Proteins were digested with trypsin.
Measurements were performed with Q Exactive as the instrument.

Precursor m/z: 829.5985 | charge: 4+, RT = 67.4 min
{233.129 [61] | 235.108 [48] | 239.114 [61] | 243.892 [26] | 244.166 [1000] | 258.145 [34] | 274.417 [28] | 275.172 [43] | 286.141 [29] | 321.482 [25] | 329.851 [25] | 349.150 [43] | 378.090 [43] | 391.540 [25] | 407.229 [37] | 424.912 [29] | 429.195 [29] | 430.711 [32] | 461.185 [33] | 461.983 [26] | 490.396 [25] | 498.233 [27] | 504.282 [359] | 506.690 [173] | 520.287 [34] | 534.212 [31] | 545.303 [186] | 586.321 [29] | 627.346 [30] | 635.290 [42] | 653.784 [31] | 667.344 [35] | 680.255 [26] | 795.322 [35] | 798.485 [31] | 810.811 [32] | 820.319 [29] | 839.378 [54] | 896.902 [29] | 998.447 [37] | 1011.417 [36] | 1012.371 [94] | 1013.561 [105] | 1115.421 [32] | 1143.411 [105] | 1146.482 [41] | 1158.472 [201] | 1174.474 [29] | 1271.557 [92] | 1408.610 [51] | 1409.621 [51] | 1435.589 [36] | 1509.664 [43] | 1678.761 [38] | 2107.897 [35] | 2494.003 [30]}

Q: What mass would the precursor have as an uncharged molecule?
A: From (m/z − 1.00728) × 4 we get 3314.365 Da.

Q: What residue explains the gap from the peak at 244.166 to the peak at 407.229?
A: The peaks are 163.063 apart, matching tyrosine (Y) with residue mass 163.063.

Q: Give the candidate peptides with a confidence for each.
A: SATHTHC[+57.0215]C[+57.0215]GMFSFNPATHLC[+57.0215]C[+57.0215]NGYPYPK
Reliability: 0.99

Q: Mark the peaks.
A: 235.108 int FS, 239.114 int TH, 244.166 y2, 349.150 int SFN, 378.090 int C[+57.0215]C[+57.0215]G, 407.229 y3, 498.233 b5, 504.282 y4, 506.690 b9++, 520.287 int PATHL, 635.290 b6, 667.344 y5, 680.255 b12-H2O++, 795.322 b7, 810.811 b14-H2O++, 839.378 y14++, 998.447 y8, 1012.371 b9, 1115.421 a10, 1143.411 b10, 1158.472 y9, 1271.557 y10, 1408.610 y11, 1409.621 y11 13C, 1509.664 y12

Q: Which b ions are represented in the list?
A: b5, b6, b7, b9 and b10.

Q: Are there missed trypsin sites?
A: No site was missed.